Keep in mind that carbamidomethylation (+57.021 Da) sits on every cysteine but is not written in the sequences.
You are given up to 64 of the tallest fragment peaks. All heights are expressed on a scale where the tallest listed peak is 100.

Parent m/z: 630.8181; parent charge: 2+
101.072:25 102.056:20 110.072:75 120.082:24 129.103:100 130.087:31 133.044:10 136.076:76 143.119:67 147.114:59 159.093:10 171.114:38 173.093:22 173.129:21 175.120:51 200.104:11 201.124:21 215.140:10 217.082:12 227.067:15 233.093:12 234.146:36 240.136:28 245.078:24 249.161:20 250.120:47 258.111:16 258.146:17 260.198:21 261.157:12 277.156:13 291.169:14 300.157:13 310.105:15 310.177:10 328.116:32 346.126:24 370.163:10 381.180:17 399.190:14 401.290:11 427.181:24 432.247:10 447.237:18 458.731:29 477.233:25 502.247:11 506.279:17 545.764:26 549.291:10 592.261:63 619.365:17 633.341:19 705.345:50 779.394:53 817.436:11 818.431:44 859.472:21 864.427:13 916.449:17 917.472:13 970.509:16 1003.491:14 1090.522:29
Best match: AVSSHCLSMLR (99%)
PTMs: only the fixed ones | Calculated monoisotopic mass: 1259.6115 Da | Mass error: +8.1 ppm | Bonds covered: 7 of 10 | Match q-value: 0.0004 | Source protein: 3-hydroxy-3-methylglutaryl-coenzyme A reductase 1 (HMG1, A0A1D8PD39) | Location: 286-296 | Precursor neutral mass: 1259.622 Da | Residues the ladder does not order: A1-V2, S8-L10
Peak labels: 110.072 H immonium | 133.044 C(cam) immonium | 143.119 a2 | 171.114 b2 | 175.120 y1 | 240.136 b3-H2O | 258.146 b3 | 458.731 y7++ | 502.247 y8++ | 506.279 y4 | 545.764 y9++ | 619.365 y5 | 779.394 y6 | 916.449 y7 | 1003.491 y8 | 1090.522 y9

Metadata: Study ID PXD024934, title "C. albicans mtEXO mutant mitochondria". Source organism: Candida albicans. Enzyme: trypsin. Which instrument and fragmentation? LTQ Orbitrap Elite and HCD.